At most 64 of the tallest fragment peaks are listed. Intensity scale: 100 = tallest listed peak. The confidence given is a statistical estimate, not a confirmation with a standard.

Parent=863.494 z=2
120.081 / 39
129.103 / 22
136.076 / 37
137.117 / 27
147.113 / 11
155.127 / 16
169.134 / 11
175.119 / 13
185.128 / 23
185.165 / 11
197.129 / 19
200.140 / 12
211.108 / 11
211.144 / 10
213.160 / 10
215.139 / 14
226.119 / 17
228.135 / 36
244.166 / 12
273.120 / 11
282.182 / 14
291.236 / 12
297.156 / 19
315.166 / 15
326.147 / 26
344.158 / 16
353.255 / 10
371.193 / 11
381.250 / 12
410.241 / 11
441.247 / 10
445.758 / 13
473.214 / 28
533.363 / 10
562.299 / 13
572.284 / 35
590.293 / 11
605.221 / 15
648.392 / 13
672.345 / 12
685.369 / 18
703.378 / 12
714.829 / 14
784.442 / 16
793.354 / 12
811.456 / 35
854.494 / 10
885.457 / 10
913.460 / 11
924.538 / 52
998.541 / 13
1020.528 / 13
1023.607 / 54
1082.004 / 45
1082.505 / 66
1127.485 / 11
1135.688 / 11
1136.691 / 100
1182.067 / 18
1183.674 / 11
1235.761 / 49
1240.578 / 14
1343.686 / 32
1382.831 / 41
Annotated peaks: 120.081: F immonium; 136.076: Y immonium; 137.117: y1-H2O; 155.127: y1; 185.165: VL-CO internal; 213.160: VL internal; 273.120: b4; 291.236: y2; 326.147: b5-H2O; 344.158: b5; 473.214: b6-H2O; 533.363: y4; 562.299: a7; 572.284: b7-H2O; 590.293: b7; 648.392: y5; 685.369: b8-H2O; 703.378: b8; 811.456: y6; 854.494: precursor-H2O++; 924.538: y7; 1023.607: y8; 1136.691: y9; 1235.761: y10; 1382.831: y11
Plausible peptides:
1) GTGGAFVLVLYDEIK[+8.0142]K[+8.0142] [almost certain]
Mods: a heavy SILAC label on K15 and a heavy SILAC label on K16
Formula: C68[13C]12H128N14[15N]4O23
Theoretical neutral mass: 1724.9684 Da
Share of listed intensity explained: 51%
Bonds covered: 11 of 15
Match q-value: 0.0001
From protein: ADP,ATP carrier protein (sesB, Q26365)
Protein positions: 295-310
Order not shown by the fragments: G1-G4, E13-I14

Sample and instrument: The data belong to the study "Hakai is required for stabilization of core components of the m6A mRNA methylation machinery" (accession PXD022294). The sample was taken from Drosophila melanogaster. Sample details: strain: S2R+; material: cells; silac mix: Hakai knockdown (heavy) vs lacZ control knockdown (light), forward. Digestion was done with trypsin. Fragmentation by HCD; spectra measured on Q Exactive Plus.